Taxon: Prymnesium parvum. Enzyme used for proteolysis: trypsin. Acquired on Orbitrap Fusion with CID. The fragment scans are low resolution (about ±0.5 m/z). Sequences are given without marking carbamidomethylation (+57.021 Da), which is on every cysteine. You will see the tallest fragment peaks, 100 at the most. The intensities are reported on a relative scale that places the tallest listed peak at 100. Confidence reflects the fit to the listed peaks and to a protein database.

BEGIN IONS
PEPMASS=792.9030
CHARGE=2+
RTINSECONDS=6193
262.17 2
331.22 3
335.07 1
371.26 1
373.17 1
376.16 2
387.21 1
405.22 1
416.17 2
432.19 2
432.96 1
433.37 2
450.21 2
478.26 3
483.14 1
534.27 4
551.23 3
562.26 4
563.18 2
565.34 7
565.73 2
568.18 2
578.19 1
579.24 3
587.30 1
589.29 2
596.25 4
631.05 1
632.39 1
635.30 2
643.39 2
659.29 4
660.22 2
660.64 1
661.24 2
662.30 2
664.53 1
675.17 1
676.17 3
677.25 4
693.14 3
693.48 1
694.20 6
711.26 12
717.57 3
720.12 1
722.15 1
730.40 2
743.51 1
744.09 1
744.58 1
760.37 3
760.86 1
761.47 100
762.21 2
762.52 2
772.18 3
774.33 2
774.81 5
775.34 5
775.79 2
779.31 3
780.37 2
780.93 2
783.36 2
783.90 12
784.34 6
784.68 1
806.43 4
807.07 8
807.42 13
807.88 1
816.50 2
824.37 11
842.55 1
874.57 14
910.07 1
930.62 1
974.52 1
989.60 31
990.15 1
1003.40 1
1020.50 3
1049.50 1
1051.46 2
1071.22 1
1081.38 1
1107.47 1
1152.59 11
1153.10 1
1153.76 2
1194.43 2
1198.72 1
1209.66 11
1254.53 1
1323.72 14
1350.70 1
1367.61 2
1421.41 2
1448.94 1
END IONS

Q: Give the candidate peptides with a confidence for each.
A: FNNGYDIPVSFLAK
Estimated probability: 99%
Other possibilities: nothing close

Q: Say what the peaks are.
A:
262.17  b2
331.22  y3
376.16  b3
416.17  b4-NH3
478.26  y4
565.34  y5
568.18  a5
579.24  b5-NH3
596.25  b5
662.30  y12(2+)
693.14  b6-H2O
694.20  b6-NH3
711.26  b6
761.47  y7
783.90  p-H2O(2+)
806.43  b7-H2O
807.42  b7-NH3
824.37  b7
874.57  y8
989.60  y9
1020.50  b9
1152.59  y10
1209.66  y11
1323.72  y12
1367.61  b12

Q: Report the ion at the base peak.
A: You are looking at y7 at m/z 761.47, which corresponds to the last 7 residues (PVSFLAK), charge 1+.

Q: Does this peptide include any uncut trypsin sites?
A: It has none.

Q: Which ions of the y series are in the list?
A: y3, y4, y5, y7, y8, y9, y10, y11 and y12.

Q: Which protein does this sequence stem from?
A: Proteasome alpha-type subunits domain-containing protein (AB1Y20_000909, A0AB34K656), residues 173 to 186.